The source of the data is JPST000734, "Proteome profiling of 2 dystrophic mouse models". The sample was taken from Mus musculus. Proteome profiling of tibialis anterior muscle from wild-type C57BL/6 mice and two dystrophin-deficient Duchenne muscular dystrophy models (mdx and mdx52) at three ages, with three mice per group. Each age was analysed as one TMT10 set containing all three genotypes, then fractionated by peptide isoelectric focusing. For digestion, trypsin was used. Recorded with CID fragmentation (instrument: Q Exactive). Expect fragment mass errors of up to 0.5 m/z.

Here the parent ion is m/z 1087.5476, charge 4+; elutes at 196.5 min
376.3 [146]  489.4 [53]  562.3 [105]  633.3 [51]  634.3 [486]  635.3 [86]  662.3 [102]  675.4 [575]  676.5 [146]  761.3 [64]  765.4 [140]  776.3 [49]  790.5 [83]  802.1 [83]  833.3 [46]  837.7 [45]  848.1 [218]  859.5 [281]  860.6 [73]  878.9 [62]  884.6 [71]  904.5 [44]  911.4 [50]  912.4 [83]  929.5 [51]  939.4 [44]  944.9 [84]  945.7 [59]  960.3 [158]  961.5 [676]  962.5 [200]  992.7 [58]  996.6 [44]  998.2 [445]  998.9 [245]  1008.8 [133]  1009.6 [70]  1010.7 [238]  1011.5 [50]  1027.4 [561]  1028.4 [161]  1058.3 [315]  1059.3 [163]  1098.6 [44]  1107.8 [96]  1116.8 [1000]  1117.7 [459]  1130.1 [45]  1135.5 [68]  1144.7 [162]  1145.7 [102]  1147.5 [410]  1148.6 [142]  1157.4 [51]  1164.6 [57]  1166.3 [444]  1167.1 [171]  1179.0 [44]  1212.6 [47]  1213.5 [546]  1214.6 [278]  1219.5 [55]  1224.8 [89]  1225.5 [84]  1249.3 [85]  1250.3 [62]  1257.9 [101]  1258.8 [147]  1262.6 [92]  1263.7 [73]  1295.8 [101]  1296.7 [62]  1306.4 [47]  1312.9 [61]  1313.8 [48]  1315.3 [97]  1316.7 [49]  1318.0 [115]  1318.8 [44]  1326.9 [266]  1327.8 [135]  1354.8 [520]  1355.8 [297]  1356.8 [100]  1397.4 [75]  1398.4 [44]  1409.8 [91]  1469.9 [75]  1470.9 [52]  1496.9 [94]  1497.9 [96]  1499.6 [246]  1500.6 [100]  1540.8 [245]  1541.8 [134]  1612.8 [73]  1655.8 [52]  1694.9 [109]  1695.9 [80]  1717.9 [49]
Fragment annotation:
y1 +K[TMT6plex]	376.3
y2 +L	489.4
y3 +W	675.4
y4 +D	790.5
y8	1144.7
y10 +PL	1354.8
y13 +PQD	1694.9
y13^2+	848.1
y16^2+ +PSH	1008.8
y17^2+ +V	1058.3
y22^2+	1315.3
y28^2+	1655.8
b4	662.3
b6 +NY	939.4
b8 +PV	1135.5
b12^2+	802.1
b13 +D	1717.9
b13^2+	859.5
b15^2+ +GN	944.9
b16^2+ +M	1010.7
b18^2+ +PD	1116.8
b19^2+ +V	1166.3
b22^2+ +PSH	1326.9
b25^2+ +PQD	1496.9
b25^3+	998.2
b32^3+	1224.8
b21-H2O^2+	1249.3
y15^2+ or b24^3+	960.3
y9 or b21^2+	1257.9
y3 M+1	676.5
y8 M+1	1145.7
y10 M+1	1355.8
y13 M+1	1695.9
Peptide: [TMT6plex]-ATPYNYPVPVRDDGNMPDVPSHPQDPLGPSLDWLK[TMT6plex] via the M+1 peak
Estimated confidence: 0.25
Other contenders: [TMT6plex]-ATPYNYPVPVRDDGNMPDVPSHPQ[Deamidated]DPLGPSLDWLK[TMT6plex] (prob. 0.20); [TMT6plex]-ATPYNYPVPVRDDGN[Deamidated]MPDVPSHPQDPLGPSLDWLK[TMT6plex] (prob. 0.20)
Neutral mass: 4346.161 Da (M+1 peak)